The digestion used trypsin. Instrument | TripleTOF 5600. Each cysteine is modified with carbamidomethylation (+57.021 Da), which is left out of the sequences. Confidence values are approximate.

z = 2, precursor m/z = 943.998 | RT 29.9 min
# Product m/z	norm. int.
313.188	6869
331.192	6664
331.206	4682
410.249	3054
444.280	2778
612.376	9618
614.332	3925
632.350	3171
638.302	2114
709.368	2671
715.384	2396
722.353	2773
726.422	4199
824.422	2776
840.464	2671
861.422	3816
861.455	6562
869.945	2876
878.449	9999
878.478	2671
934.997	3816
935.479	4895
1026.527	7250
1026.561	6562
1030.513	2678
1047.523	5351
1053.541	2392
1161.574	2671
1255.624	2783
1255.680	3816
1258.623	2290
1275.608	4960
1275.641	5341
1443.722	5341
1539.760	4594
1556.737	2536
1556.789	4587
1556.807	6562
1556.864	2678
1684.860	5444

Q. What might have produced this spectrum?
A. IFNGSITQWNNPAIQAL (99%)

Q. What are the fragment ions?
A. 612.376 y6, 1026.527 y9, 313.188 y3-H2O, 331.192 y3, 861.455 b8, 1684.860 b15, 1047.523 b9, 1443.722 b13, 1275.608 b11, 935.479 p-NH3^2+, 1539.760 b14-NH3, 1556.789 b14, 726.422 y7, 614.332 b6-H2O, 934.997 p-H2O^2+, 632.350 b6, 1255.624 y11, 444.280 y4, 1030.513 b9-NH3, 840.464 y8, 1161.574 b10, 715.384 b7-H2O

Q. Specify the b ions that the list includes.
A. b6, b8, b9, b10, b11, b13, b14 and b15.

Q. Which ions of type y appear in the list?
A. y3, y4, y6, y7, y8, y9 and y11.

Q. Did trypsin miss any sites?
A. No missed cleavages.

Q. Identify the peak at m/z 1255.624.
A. For m/z 1255.624, the assignment is y11: the last 11 residues (TQWNNPAIQAL), charge 1+.